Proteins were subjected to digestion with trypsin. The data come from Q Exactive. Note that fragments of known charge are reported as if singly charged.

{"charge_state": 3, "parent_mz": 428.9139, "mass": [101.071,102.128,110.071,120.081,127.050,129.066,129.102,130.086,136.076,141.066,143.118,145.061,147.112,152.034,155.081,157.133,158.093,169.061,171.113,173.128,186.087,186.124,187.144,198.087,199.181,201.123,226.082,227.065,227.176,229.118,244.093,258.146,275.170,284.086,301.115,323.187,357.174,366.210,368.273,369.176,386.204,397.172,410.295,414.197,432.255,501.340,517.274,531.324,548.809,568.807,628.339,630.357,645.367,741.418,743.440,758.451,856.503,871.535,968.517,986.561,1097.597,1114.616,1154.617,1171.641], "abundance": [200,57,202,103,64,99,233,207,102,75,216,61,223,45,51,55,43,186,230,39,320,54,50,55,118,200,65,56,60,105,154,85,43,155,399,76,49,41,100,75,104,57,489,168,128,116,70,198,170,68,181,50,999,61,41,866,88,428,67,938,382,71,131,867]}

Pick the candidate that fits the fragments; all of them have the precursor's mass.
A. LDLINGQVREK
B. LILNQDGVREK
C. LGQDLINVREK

The answer is C. Matched b and y ions stand at 5 for A, 5 for B and 12 for C.

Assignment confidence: 0.99
Annotation: 147.11 y1 | 432.26 y3 | 531.32 y4 | 645.37 y5 | 323.19 y5^2+ | 758.45 y6 | 871.54 y7 | 986.56 y8 | 1114.62 y9 | 1171.64 y10 | 171.11 b2 | 414.20 b4 | 129.10 y1-H2O | 130.09 y1-NH3 | 258.15 y2-H2O | 628.34 y5-NH3 | 741.42 y6-NH3 | 1097.60 y9-NH3 | 548.81 y9-H2O^2+ | 1154.62 y10-NH3 | 397.17 b4-NH3 | 143.12 a2 | 386.20 a4 | 158.09 GQ-CO internal | 186.09 GQ internal | 199.18 LI-CO internal | 201.12 DL-CO internal | 227.18 LI internal | 229.12 DL internal | 244.09 QD internal | 301.12 GQD internal | 357.17 QDL internal | 101.07 Imm-Q